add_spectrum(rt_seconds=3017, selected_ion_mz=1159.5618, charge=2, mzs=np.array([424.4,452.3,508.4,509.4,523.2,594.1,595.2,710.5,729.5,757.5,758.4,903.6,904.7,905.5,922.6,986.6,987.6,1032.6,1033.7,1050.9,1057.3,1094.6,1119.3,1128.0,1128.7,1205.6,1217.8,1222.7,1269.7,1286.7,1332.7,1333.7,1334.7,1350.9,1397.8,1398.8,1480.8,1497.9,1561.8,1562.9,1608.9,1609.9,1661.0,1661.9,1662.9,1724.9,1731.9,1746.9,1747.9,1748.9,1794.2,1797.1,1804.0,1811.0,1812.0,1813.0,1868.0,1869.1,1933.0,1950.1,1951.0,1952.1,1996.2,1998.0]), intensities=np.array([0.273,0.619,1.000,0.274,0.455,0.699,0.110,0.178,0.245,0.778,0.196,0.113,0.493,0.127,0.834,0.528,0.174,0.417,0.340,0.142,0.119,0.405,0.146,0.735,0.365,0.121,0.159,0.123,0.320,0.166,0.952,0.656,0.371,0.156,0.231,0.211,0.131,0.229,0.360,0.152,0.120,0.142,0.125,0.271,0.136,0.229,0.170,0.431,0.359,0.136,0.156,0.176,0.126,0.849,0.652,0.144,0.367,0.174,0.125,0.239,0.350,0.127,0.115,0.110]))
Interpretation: (itraq8)-FAAYFQQGDM(ox)ESN(deam)GK(itraq8) [0.98]
PTMs: an iTRAQ 8-plex tag on the N-terminus, oxidation on M10, deamidation on N13 and an iTRAQ 8-plex tag on K15
Theoretical neutral mass: 2317.1146 Da
Mass error: -2.4 ppm
Cleavages seen: 11 of 14
From protein: Glucose-6-phosphate isomerase (Gpi, Q6P6V0)
Observed mass: 2317.109 Da
Residues whose order the peaks leave open: Q7-G8, M10-E11, S12-N13
Fragment matches: 508.4: y2+ | 710.5: y4+ | 986.6: y6+ | 1286.7: y9+ | 1561.8: y11+ | 1724.9: y12+ | 452.3: b1+ | 523.2: b2+ | 594.1: b3+ | 757.5: b4+ | 904.7: b5+ | 1032.6: b6+ | 1217.8: b8+ | 1332.7: b9+ | 1608.9: b11+ | 1811.0: b13+ | 1868.0: b14+ | 1397.8: y10-NH3+ | 424.4: a1+ | 729.5: a4+ | 509.4: y2+ iso1 | 595.2: b3+ iso1 | 758.4: b4+ iso1 | 905.5: b5+ iso1 | 987.6: y6+ iso1 | 1033.7: b6+ iso1 | 1333.7: b9+ iso1 | 1398.8: y10-NH3+ iso1 | 1562.9: y11+ iso1 | 1609.9: b11+ iso1 | 1812.0: b13+ iso1 | 1869.1: b14+ iso1

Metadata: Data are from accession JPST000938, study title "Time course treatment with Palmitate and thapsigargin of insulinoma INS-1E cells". Origin (species): Rattus rattus. Recorded for this sample: material: INS-1E insulinoma cells; strain: INS-1E. Proteins were cut into peptides with trypsin. Acquired on LTQ Orbitrap Velos with CID. Fragments were measured at unit resolution, so match them within 0.5 m/z.